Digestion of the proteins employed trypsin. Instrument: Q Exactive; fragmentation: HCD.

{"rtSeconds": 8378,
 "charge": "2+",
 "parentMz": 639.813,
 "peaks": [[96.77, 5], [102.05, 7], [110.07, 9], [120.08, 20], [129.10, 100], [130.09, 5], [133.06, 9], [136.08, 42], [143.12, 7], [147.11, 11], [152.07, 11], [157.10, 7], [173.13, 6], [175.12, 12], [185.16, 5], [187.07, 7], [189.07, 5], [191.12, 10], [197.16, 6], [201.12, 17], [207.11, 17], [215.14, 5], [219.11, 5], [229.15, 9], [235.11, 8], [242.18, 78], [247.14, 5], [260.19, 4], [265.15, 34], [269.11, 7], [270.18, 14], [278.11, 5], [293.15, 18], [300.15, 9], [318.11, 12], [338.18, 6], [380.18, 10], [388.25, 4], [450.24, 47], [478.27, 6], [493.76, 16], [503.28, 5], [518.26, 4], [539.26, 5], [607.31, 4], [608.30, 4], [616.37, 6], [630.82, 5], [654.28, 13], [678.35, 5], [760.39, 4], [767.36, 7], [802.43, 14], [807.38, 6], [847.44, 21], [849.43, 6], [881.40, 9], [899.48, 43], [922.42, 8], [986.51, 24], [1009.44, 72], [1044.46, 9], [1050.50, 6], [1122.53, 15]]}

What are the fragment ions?
147.11 is y1+ +K, 260.19 is y2+ +L, 678.35 is y6+, 807.38 is y7+ +E, 922.42 is y8+ +D, 1009.44 is y9+ +S, 1122.53 is y10+ +L, 157.10 is b1+ +[Carbamidomethyl]-V, 270.18 is b2+ +L, 130.09 is y1-NH3+, 129.10 is a1+, 242.18 is a2+, 102.05 is imm E

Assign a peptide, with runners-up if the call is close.
[Carbamidomethyl]-VLSDESEAMLK, 85%; alternatively something else, 15%

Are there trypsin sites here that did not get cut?
There are none.

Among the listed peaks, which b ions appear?
b1 and b2.

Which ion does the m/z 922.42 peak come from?
m/z 922.42 is due to y8+, that is, the last 8 residues (DESEAMLK), charge 1+.